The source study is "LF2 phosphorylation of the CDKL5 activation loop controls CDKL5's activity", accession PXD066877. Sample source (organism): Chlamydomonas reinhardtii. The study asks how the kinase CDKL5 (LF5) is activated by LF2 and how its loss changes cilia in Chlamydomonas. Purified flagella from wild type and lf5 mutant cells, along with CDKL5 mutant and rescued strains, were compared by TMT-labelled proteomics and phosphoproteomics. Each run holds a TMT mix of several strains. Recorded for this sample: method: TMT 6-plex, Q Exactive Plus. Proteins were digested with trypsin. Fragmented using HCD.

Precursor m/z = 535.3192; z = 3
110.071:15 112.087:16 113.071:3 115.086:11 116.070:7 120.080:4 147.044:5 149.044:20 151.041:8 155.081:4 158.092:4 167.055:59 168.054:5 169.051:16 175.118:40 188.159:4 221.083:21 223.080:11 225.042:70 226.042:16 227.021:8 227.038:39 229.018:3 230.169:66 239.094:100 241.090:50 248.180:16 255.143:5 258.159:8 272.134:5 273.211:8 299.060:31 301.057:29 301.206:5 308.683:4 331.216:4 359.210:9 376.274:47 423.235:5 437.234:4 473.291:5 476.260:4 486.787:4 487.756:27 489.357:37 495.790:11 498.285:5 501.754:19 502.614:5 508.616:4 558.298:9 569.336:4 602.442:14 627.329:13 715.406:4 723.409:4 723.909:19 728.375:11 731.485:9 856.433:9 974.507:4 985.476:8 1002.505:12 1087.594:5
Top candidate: [TMT6plex]-ERETQELLK[TMT6plex] (near certain)
Modifications: a TMT 6/10/11-plex tag on the N-terminus and a TMT 6/10/11-plex tag on K9
Monoisotopic mass: 1602.9347 Da
Precursor error: +0.7 ppm
Matched intensity: 30%
Bonds covered: 6 of 8
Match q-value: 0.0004
Organism: Chlamydomonas reinhardtii
Measured neutral mass: 1602.936 Da
Stretches of unproven order: E3-Q5
Interpreted peaks: 230.17 is tag ion; 376.27 is y1; 489.36 is y2; 501.75 is b6^2+; 112.09 is Imm-R-NH3; 602.44 is y3; 627.33 is b3-NH3; 1002.51 is b6; 728.38 is b4-NH3; 856.43 is b5-NH3; 558.30 is b7^2+; 731.49 is y4; 359.21 is b1; 985.48 is b6-NH3; 258.16 is b2^2+; 498.29 is b2-NH3; 437.23 is b5^2+; 974.51 is a6; 331.22 is a1